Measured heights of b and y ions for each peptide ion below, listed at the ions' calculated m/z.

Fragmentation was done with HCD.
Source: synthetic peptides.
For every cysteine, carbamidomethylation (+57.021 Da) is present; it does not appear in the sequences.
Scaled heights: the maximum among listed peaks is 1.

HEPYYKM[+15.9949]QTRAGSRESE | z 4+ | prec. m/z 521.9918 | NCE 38
148.060/0.14 [y_1] 235.092/0.05 [y_2] 267.109/1.00 [b_2] 364.162/0.03 [b_3] 446.218/0.09 [y_8 2+]
465.893/0.05 [y_12 3+] 496.741/0.15 [y_9 2+] 520.236/0.05 [y_4] 527.225/0.34 [b_4] 560.771/0.37 [y_10 2+]
574.611/0.03 [b_14 3+] 606.953/0.09 [y_15 3+] 634.288/0.42 [y_11 2+] 690.288/0.14 [b_5] 698.336/0.22 [y_12 2+]
735.327/0.09 [y_7] 779.868/0.15 [y_13 2+] 861.399/0.08 [y_14 2+]

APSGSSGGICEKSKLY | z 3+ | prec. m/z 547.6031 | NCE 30
169.097/0.45 [b_2] 182.081/0.22 [y_1] 256.129/0.12 [b_3] 295.165/0.20 [y_2] 313.151/0.04 [b_4]
464.234/0.14 [y_7 2+] 510.292/0.12 [y_4] 549.287/0.06 [y_9 2+] 577.797/0.14 [y_10 2+] 601.258/0.08 [b_8]
621.313/0.22 [y_11 2+] 664.829/0.18 [y_12 2+] 673.822/0.10 [b_14 2+] 693.340/0.43 [y_13 2+] 714.342/0.06 [b_9]
730.364/0.06 [b_15 2+] 736.856/1.00 [y_14 2+] 767.430/0.10 [y_6] 785.383/0.14 [y_15 2+] 927.460/0.18 [y_7]

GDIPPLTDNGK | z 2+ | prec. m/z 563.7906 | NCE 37
147.113/0.14 [y_1] 173.056/0.07 [b_2] 204.134/0.10 [y_2] 286.140/0.06 [b_3] 318.177/0.27 [y_3]
372.698/0.49 [y_7 2+] 383.193/0.01 [b_4] 421.224/0.70 [y_8 2+] 433.204/0.14 [y_4] 480.245/0.01 [b_5]
534.252/0.44 [y_5] 647.336/0.24 [y_6] 744.389/1.00 [y_7] 841.441/0.72 [y_8]

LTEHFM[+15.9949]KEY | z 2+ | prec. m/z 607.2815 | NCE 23
182.081/0.12 [y_1] 215.139/0.05 [b_2] 311.124/0.07 [y_2] 435.694/0.11 [y_6 2+] 439.219/0.06 [y_3]
452.223/0.06 [b_7 2+] 481.241/0.08 [b_4] 500.216/0.12 [y_7 2+] 516.745/1.00 [b_8 2+] 550.740/0.21 [y_8 2+]
733.323/0.13 [y_5] 775.344/0.09 [b_6] 870.381/0.13 [y_6] 903.439/0.22 [b_7] 999.424/0.10 [y_7]

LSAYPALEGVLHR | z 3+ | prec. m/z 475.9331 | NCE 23
175.119/0.03 [y_1] 201.123/0.18 [b_2] 272.160/0.03 [b_3] 291.180/0.02 [y_5 2+] 312.178/0.03 [y_2]
355.701/0.02 [y_6 2+] 412.243/0.02 [y_7 2+] 425.262/0.06 [y_3] 435.224/0.03 [b_4] 447.761/0.01 [y_8 2+]
496.288/1.00 [y_9 2+] 524.330/0.02 [y_4] 577.819/0.27 [y_10 2+] 581.352/0.11 [y_5] 603.314/0.05 [b_6]
613.338/0.46 [y_11 2+] 656.854/0.51 [y_12 2+] 710.394/0.08 [y_6] 716.398/0.01 [b_7] 823.478/0.04 [y_7]
894.516/0.02 [y_8] 991.568/0.09 [y_9]

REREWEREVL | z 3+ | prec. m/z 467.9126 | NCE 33
132.102/1.00 [y_1] 221.630/0.55 [b_3 2+] 231.170/0.15 [y_2] 286.151/0.90 [b_2] 379.191/0.25 [b_5 2+]
443.712/0.70 [b_6 2+] 516.314/0.45 [y_4] 558.793/0.40 [y_8 2+] 571.295/0.05 [b_4] 586.284/0.05 [b_8 2+]
623.315/0.50 [y_9 2+] 645.357/0.60 [y_5] 831.436/0.70 [y_6] 960.479/0.25 [y_7]

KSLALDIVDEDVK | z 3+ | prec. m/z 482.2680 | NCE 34
147.113/0.17 [y_1] 216.134/0.02 [b_2] 246.181/0.46 [y_2] 329.218/0.05 [b_3] 352.677/0.02 [y_6 2+]
361.208/0.12 [y_3] 400.255/0.25 [b_4] 490.251/0.23 [y_4] 513.340/0.22 [b_5] 605.278/0.93 [y_5]
628.366/1.00 [b_6] 704.346/0.66 [y_6] 741.451/0.31 [b_7] 817.430/0.08 [y_7] 932.457/0.04 [y_8]

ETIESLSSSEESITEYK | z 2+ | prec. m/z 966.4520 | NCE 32
147.113/0.14 [y_1] 231.098/0.39 [b_2] 310.176/0.48 [y_2] 344.182/0.29 [b_3] 540.266/0.57 [y_4]
560.256/0.14 [b_5] 740.383/0.29 [y_6] 998.468/0.16 [y_8] 1085.500/0.30 [y_9] 1172.532/0.52 [y_10]
1259.564/1.00 [y_11] 1372.648/0.16 [y_12] 1459.680/0.39 [y_13]

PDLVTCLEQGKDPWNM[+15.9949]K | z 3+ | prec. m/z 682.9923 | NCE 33
147.113/0.15 [y_1] 213.087/1.00 [b_2] 294.148/0.13 [y_2] 326.171/0.63 [b_3] 408.191/0.16 [y_3]
425.239/0.13 [b_4] 526.287/0.05 [b_5] 560.266/0.02 [y_9 2+] 594.270/0.04 [y_4] 678.827/0.03 [b_12 2+]
681.330/0.04 [y_11 2+] 686.318/0.09 [b_6] 691.323/0.63 [y_5] 761.345/0.04 [y_12 2+] 799.402/0.05 [b_7]
806.350/0.08 [y_6] 811.869/0.18 [y_13 2+] 820.393/0.02 [b_14 2+] 861.403/0.11 [y_14 2+] 917.945/0.03 [y_15 2+]
928.444/0.05 [b_8] 934.445/0.04 [y_7] 975.458/0.04 [y_16 2+] 991.467/0.13 [y_8] 1056.503/0.02 [b_9]
1119.525/0.04 [y_9] 1248.568/0.06 [y_10] 1356.646/0.02 [b_12] 1361.652/0.05 [y_11]

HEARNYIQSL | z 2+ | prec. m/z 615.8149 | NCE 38
110.071/1.00 [H immonium] 132.102/0.26 [y_1] 219.134/0.20 [y_2] 267.109/0.29 [b_2] 304.649/0.23 [b_5 2+]
338.146/0.02 [b_3] 347.193/0.02 [y_3] 386.180/0.71 [b_6 2+] 442.722/0.20 [b_7 2+] 494.247/0.08 [b_4]
506.752/0.15 [b_8 2+] 550.268/0.17 [b_9 2+] 608.290/0.20 [b_5] 771.353/0.62 [b_6] 884.437/0.39 [b_7]
893.484/0.02 [y_7] 964.521/0.26 [y_8] 1012.496/0.11 [b_8] 1093.564/0.28 [y_9]

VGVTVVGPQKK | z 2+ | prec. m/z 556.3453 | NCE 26
147.113/0.08 [y_1] 157.097/0.09 [b_2] 256.166/0.17 [b_3] 275.208/0.05 [y_2] 328.708/0.02 [y_6 2+]
357.213/0.26 [b_4] 378.242/0.02 [y_7 2+] 428.766/0.38 [y_8 2+] 456.282/0.29 [b_5] 478.300/0.32 [y_9 2+]
500.319/0.19 [y_4] 506.811/0.47 [y_10 2+] 555.350/0.09 [b_6] 557.341/1.00 [y_5] 612.372/0.03 [b_7]
656.409/0.95 [y_6] 755.477/0.39 [y_7] 837.483/0.02 [b_9] 856.525/0.65 [y_8] 955.594/0.05 [y_9]
965.578/0.04 [b_10] 1012.615/0.08 [y_10]

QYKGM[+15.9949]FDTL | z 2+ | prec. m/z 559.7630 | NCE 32
132.102/0.61 [y_1] 233.150/1.00 [y_2] 292.129/0.11 [b_2] 348.177/0.03 [y_3] 420.224/0.02 [b_3]
443.692/0.05 [b_7 2+] 477.246/0.09 [b_4] 494.216/0.06 [b_8 2+] 624.281/0.12 [b_5] 771.349/0.09 [b_6]
827.397/0.13 [y_7] 886.376/0.16 [b_7] 987.424/0.06 [b_8] 990.460/0.04 [y_8]

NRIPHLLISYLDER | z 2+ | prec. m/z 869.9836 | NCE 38
175.119/0.43 [y_1] 271.151/0.35 [b_2] 304.162/1.00 [y_2] 384.235/0.06 [b_3] 422.761/0.10 [b_7 2+]
618.347/0.08 [b_5] 629.843/0.03 [y_10 2+] 731.431/0.04 [b_6] 782.368/0.08 [y_6] 895.452/0.07 [y_7]
1008.536/0.12 [y_8] 1121.620/0.11 [y_9] 1355.732/0.23 [y_11] 1435.806/0.25 [b_12] 1468.816/0.07 [y_12]
1564.848/0.04 [b_13]